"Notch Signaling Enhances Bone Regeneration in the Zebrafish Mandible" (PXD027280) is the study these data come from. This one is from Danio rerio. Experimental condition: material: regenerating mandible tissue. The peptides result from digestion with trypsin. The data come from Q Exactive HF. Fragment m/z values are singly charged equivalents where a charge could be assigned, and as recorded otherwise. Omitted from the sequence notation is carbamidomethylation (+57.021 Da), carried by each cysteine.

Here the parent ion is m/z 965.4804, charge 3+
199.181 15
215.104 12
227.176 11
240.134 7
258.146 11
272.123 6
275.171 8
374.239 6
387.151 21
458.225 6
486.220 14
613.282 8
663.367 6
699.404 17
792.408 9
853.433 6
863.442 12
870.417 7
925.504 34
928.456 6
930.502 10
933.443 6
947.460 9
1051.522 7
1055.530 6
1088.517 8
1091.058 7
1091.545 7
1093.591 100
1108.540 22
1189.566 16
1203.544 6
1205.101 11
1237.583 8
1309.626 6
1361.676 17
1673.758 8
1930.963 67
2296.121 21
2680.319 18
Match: DVGDVLDAFKEPEEEKPAPEPEVVQK (99%)
Modifications: none; Molecular formula: C128H200N30O46; Cleavages seen: 14 of 25; Protein match: Eukaryotic translation initiation factor 4 gamma 1a isoform X1 (eif4g1a, A0A8M3B020); Species: Danio rerio; Measured neutral mass: 2893.419 Da; Residues the ladder does not order: D1-V2, F9-E11, P12-E15, P17-A18, P19-E20, P21-V23, Q25-K26
Peak labels:
199.181 15 unassigned
215.104 12 b2+
227.176 11 unassigned
240.134 7 unassigned
258.146 11 y2-NH3+
272.123 6 b3+
275.171 8 y2+
374.239 6 y3+
387.151 21 b4+
458.225 6 a5+
486.220 14 b5+
613.282 8 internal-PEEEK
663.367 6 unassigned
699.404 17 y6+
792.408 9 unassigned
853.433 6 y15++
863.442 12 unassigned
870.417 7 unassigned
925.504 34 y8+
928.456 6 unassigned
930.502 10 unassigned
933.443 6 unassigned
947.460 9 unassigned
1051.522 7 unassigned
1055.530 6 y18++
1088.517 8 unassigned
1091.058 7 y19++
1091.545 7 unassigned
1093.591 100 y10+
1108.540 22 unassigned
1189.566 16 b11+
1203.544 6 unassigned
1205.101 11 y21++
1237.583 8 unassigned
1309.626 6 unassigned
1361.676 17 unassigned
1673.758 8 b15+
1930.963 67 unassigned
2296.121 21 y20+
2680.319 18 y24+